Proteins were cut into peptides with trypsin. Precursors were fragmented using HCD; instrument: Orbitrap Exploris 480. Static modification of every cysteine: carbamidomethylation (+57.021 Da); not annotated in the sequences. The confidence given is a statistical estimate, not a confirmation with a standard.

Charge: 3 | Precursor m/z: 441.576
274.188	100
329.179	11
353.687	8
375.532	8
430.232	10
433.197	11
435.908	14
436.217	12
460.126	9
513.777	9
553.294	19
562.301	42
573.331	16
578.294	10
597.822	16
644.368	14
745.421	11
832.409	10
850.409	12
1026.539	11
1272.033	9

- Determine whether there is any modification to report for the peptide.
  No, none.

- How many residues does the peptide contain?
  The peptide is 13 residues long.

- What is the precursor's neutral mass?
  1321.706 Da, from (m/z − 1.00728) × 3.

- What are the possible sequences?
  KAPSGHTALADVR
Assignment confidence: 99%
Close rivals: -

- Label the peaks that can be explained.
  274.188 (y2) | 435.908 (precursor-NH3+++) | 513.777 (y10++) | 553.294 (y11-H2O++) | 562.301 (y11++) | 573.331 (y5) | 578.294 (b6) | 597.822 (y12++) | 644.368 (y6) | 745.421 (y7) | 1026.539 (y10)

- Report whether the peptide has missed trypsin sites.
  The peptide has 1, after K1.

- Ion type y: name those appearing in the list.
  y2, y5, y6, y7, y10, y11 and y12.

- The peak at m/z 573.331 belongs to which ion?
  Identity of m/z 573.331: y5 - the last 5 residues (LADVR), charge 1+.

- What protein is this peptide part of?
  Oligoribonuclease (orn, Q1CWF9), residues 152 to 164.